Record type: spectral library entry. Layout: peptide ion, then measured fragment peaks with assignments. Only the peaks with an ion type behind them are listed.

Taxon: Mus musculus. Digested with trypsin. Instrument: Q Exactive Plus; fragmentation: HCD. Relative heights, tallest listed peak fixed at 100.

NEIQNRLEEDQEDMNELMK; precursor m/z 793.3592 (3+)
m/z 216.098 intensidad 61 a(2)
m/z 226.082 intensidad 35 b(2)-H2O
m/z 227.065 intensidad 10 b(2)-NH3
m/z 242.149 intensidad 8 internal IQ
m/z 244.093 intensidad 100 b(2)
m/z 258.107 intensidad 3 internal QE
m/z 278.153 intensidad 24 y(2)
m/z 339.165 intensidad 4 b(3)-H2O
m/z 340.151 intensidad 7 b(3)-NH3
m/z 357.176 intensidad 46 b(3)
m/z 373.134 intensidad 3 internal EDQ
m/z 391.238 intensidad 19 y(3)
m/z 490.160 intensidad 6 internal EDMN
m/z 512.292 intensidad 3 internal IQNR
m/z 520.278 intensidad 8 y(4)
m/z 634.320 intensidad 14 y(5)
m/z 755.382 intensidad 8 b(6)
m/z 765.363 intensidad 22 y(6)
m/z 868.468 intensidad 3 b(7)
m/z 880.389 intensidad 32 y(7)
m/z 980.479 intensidad 7 b(8)-NH3
m/z 997.514 intensidad 12 b(8)
m/z 1002.938 intensidad 7 y(16)-NH3++
m/z 1009.428 intensidad 25 y(8)
m/z 1011.446 intensidad 17 y(16)++
m/z 1067.987 intensidad 21 y(17)++
m/z 1109.513 intensidad 3 b(9)-NH3
m/z 1120.475 intensidad 19 y(9)-NH3
m/z 1126.548 intensidad 12 b(9)
m/z 1137.501 intensidad 25 y(9)
m/z 1241.568 intensidad 13 b(10)
m/z 1252.526 intensidad 7 y(10)
Reliability: secure, 99%

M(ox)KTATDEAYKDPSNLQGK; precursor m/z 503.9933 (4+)
m/z 147.112 intensidad 17 y(1)
m/z 186.124 intensidad 4 y(2)-H2O
m/z 204.134 intensidad 15 y(2)
m/z 212.140 intensidad 3 b(2)-CH4SO
m/z 276.136 intensidad 5 b(2)
m/z 299.135 intensidad 2 internal PSN
m/z 314.181 intensidad 4 y(3)-H2O
m/z 315.165 intensidad 100 y(3)-NH3
m/z 316.114 intensidad 1 internal DEA
m/z 332.192 intensidad 6 y(3)
m/z 377.183 intensidad 2 b(3)
m/z 407.192 intensidad 5 internal YKD
m/z 412.218 intensidad 2 internal PSNL
m/z 445.276 intensidad 7 y(4)
m/z 448.220 intensidad 2 b(4)
m/z 478.231 intensidad 4 internal AYKD
m/z 493.766 intensidad 3 y(9)++
m/z 531.261 intensidad 4 b(5)-H2O
m/z 549.270 intensidad 12 b(5)
m/z 559.319 intensidad 7 y(5)
m/z 575.297 intensidad 2 y(10)++
m/z 610.813 intensidad 2 y(11)++
m/z 629.327 intensidad 1 y(6)-NH3
m/z 635.782 intensidad 2 b(11)++
m/z 664.293 intensidad 5 b(6)
m/z 726.380 intensidad 4 y(7)-NH3
m/z 743.404 intensidad 18 y(7)
m/z 858.432 intensidad 10 y(8)
m/z 986.521 intensidad 2 y(9)
Reliability: secure, 99%